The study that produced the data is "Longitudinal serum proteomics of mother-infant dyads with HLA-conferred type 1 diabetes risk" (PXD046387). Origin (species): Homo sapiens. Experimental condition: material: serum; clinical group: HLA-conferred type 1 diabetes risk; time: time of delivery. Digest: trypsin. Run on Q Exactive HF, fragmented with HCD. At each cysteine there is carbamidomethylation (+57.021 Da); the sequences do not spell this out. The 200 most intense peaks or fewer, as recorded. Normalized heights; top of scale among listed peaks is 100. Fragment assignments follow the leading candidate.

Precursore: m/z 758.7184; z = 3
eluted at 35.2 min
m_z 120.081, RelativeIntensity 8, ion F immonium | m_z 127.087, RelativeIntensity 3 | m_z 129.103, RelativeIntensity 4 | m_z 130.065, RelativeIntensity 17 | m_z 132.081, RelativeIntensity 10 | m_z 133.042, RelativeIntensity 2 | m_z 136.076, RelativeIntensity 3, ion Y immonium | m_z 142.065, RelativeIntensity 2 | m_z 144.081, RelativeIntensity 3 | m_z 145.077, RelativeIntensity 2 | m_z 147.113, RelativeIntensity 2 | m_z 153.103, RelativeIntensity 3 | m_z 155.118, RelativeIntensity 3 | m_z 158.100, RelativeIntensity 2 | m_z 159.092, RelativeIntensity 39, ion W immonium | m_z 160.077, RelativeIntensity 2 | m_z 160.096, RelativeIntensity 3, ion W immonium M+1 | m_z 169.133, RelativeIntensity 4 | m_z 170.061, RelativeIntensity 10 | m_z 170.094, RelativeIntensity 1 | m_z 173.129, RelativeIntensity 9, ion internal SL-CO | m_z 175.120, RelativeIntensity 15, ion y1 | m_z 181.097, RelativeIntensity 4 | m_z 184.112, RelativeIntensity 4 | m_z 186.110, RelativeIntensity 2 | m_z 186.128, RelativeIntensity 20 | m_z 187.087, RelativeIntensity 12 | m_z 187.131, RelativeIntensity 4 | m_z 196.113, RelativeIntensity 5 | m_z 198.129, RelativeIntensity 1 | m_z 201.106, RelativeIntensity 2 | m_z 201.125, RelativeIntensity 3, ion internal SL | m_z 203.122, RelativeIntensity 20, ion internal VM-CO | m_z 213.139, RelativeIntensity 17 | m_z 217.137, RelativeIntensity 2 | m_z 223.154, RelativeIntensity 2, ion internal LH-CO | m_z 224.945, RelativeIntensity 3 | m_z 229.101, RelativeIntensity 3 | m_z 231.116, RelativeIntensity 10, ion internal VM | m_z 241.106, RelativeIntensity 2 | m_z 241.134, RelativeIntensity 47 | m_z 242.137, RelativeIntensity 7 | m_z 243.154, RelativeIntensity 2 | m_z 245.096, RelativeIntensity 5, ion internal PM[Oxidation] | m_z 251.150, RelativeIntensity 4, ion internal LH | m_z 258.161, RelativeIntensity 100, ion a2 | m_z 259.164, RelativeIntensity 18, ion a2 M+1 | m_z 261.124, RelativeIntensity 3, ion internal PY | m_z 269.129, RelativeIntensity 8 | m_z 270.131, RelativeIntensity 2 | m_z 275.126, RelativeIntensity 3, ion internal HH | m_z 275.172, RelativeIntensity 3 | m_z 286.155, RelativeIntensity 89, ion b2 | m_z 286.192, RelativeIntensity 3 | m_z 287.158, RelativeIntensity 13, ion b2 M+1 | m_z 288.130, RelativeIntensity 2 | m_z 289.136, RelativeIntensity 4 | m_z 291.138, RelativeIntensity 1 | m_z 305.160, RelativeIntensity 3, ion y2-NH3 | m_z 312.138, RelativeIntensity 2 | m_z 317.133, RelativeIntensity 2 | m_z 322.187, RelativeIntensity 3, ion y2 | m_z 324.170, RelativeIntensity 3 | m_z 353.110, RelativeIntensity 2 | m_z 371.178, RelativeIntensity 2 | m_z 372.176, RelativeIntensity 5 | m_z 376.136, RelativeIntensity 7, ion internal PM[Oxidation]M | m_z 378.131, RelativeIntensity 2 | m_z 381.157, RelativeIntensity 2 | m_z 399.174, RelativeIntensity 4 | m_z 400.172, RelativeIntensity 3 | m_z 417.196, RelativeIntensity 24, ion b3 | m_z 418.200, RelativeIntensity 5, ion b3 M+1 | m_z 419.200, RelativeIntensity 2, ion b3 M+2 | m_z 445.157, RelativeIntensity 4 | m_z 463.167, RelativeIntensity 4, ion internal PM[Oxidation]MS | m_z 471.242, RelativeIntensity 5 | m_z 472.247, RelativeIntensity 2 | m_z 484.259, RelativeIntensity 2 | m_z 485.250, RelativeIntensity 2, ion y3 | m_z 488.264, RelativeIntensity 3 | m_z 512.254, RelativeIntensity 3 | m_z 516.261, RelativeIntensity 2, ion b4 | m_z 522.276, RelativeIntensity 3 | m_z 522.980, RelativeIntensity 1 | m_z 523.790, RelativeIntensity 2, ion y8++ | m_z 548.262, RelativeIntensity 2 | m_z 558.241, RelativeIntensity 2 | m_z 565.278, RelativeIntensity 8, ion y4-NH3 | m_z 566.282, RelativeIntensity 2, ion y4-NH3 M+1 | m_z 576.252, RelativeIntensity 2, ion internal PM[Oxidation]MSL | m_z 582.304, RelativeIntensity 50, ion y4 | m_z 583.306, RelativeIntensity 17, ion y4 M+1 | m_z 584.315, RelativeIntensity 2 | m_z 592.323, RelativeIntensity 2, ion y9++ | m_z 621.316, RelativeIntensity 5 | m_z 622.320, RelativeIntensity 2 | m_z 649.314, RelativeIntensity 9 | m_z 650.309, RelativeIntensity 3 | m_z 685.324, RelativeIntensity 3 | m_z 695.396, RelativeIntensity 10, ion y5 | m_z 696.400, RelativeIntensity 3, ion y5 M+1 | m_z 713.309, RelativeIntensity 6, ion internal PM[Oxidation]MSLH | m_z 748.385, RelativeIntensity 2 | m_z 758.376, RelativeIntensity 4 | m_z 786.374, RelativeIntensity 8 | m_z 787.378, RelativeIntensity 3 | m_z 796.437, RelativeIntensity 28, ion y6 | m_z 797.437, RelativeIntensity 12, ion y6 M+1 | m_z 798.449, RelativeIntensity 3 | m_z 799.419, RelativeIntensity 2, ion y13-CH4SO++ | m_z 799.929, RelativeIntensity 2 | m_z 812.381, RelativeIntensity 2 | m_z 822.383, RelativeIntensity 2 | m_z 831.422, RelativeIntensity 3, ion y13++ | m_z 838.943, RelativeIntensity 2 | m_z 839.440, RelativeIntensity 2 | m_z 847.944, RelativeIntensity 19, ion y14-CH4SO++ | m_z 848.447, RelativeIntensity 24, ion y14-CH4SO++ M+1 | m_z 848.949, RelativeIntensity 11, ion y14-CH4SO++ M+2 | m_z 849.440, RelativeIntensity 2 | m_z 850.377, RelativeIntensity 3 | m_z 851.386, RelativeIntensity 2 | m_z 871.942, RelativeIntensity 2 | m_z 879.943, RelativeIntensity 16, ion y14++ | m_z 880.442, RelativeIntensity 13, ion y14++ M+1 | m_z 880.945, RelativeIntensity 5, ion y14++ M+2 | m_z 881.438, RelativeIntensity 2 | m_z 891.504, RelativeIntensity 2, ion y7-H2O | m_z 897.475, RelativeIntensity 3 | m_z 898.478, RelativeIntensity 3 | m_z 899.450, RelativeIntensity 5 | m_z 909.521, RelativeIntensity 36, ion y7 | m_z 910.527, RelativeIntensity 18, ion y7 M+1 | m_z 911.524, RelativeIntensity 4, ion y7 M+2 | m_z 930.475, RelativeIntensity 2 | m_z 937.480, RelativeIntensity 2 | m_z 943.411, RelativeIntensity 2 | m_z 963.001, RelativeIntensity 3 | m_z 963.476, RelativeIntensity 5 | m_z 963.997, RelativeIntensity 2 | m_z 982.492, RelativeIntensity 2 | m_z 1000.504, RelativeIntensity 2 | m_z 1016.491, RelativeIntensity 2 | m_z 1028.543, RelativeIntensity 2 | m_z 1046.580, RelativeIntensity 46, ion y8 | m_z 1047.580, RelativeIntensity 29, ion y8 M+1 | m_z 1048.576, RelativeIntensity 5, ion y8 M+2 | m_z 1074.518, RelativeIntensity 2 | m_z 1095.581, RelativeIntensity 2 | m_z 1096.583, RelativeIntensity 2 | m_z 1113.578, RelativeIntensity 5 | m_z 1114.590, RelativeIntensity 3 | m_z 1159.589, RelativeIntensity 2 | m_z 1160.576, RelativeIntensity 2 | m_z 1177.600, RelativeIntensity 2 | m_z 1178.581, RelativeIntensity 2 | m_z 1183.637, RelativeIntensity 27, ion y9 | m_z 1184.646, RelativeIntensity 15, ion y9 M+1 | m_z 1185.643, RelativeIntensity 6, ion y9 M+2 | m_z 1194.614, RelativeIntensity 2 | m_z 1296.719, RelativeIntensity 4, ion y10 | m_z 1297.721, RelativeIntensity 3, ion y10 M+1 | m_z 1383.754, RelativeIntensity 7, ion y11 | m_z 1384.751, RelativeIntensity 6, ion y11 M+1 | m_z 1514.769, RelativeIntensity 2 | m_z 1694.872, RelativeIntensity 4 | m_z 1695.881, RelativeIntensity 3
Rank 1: WVMVPM[Oxidation]MSLHHLTIPYFR
Reliability: moderate, 65%
Close rivals: WVMVPMM[Oxidation]SLHHLTIPYFR, very weak, 30%
The doubt is over which residue is modified.
Protein match: Alpha-1-antichymotrypsin (SERPINA3, P01011)